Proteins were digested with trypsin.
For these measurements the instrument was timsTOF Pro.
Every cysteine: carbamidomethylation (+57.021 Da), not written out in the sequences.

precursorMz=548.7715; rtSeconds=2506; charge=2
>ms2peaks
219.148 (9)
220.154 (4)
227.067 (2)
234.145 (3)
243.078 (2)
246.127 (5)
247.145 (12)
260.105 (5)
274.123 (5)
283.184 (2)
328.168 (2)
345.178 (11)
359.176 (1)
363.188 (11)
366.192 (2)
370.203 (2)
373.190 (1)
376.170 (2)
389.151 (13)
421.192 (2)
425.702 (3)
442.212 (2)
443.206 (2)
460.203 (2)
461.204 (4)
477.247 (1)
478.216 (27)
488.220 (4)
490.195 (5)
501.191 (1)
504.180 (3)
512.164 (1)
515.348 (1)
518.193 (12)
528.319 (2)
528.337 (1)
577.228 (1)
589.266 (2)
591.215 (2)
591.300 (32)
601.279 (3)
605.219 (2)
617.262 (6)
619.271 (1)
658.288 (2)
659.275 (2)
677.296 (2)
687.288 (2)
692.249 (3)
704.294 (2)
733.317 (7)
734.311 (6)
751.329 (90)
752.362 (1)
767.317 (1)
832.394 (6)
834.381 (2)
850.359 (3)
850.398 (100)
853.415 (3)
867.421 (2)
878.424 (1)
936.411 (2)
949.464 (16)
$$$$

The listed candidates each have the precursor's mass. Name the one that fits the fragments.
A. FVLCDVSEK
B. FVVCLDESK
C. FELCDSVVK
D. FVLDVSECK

FVVCLDESK, option B.

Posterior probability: 0.99
Peaks accounted for:
  219.15 a2
  234.15 y2
  246.13 int(CL-CO)
  247.15 b2
  260.11 int(VC)
  274.12 int(CL)
  345.18 y3-H2O
  359.18 int(VVC)
  363.19 y3
  373.19 int(VCL)
  376.17 y6++
  389.15 int(CLD)
  425.70 y7++
  460.20 y4-H2O
  478.22 y4
  488.22 int(VCLD)
  518.19 int(CLDE)
  591.30 y5
  733.32 y6-H2O
  734.31 y6-NH3
  751.33 y6
  832.39 y7-H2O
  850.40 y7
  949.46 y8